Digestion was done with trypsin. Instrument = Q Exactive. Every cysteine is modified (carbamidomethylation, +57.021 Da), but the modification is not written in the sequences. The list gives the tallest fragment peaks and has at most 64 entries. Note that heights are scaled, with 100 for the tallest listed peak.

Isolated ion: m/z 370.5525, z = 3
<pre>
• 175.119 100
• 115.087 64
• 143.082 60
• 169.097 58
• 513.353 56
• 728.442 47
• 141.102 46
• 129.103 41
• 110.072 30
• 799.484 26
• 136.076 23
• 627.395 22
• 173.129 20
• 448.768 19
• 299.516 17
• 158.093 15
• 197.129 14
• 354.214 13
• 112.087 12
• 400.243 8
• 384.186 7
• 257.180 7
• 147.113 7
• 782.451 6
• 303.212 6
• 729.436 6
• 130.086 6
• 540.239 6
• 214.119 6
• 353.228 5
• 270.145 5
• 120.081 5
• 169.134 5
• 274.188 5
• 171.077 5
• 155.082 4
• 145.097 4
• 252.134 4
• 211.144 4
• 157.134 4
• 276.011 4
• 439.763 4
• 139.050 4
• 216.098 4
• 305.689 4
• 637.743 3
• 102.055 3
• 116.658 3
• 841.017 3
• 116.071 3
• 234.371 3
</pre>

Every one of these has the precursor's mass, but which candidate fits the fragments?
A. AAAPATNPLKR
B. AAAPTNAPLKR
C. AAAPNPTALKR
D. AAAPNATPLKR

A = AAAPATNPLKR.

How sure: 0.99
Assigned peaks:
ion	m/z
imm R-NH3	112.09
a2	115.09
internal AP-CO	141.10
b2	143.08
y1-NH3	158.09
internal AP	169.10
y1	175.12
internal PL	211.14
b3	214.12
internal TN	216.10
internal PAT-H2O	252.13
y4++	257.18
internal PAT	270.15
y8+++	299.52
y2	303.21
y5-NH3++	305.69
internal PATN	384.19
y7++	400.24
y8-H2O++	439.76
y8++	448.77
y4	513.35
y5	627.40
y6	728.44
y7-NH3	782.45
y7	799.48